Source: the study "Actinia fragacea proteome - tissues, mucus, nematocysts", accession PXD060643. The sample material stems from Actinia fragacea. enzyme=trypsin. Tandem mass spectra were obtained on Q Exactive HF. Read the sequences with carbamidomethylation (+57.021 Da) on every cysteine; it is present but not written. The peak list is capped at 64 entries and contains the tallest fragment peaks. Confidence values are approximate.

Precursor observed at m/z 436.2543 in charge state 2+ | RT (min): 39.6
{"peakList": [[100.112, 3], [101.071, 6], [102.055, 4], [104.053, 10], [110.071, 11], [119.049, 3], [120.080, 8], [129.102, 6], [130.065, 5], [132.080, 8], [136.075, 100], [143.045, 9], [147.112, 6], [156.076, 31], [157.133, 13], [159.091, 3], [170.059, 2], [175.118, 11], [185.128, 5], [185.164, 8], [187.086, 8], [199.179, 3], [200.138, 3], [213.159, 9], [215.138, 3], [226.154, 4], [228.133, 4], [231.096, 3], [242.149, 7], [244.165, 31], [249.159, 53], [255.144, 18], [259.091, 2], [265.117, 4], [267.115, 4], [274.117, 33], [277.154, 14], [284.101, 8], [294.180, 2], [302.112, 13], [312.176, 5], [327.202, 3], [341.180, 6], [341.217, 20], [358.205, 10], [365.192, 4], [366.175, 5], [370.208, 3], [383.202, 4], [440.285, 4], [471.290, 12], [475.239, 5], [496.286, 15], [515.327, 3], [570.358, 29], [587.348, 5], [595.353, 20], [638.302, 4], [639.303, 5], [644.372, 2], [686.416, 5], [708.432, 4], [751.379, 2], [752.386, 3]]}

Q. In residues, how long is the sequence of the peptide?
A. 7 amino acid residues.

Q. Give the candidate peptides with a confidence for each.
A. YLVLQVH [99%]

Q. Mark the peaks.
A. 156.076 y1 | 255.144 y2 | 383.202 y3 | 496.286 y4 | 595.353 y5 | 708.432 y6 | 277.154 b2 | 365.192 y3-H2O | 366.175 y3-NH3 | 471.290 b4-H2O | 249.159 a2 | 185.164 LV-CO internal | 200.138 QV-CO internal | 213.159 LV internal | 228.133 QV internal | 242.149 LQ internal | 341.217 VLQ internal | 440.285 VLQV internal | 101.071 imm Q | 110.071 imm H | 136.075 imm Y

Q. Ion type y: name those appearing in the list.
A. y1, y2, y3, y4, y5 and y6.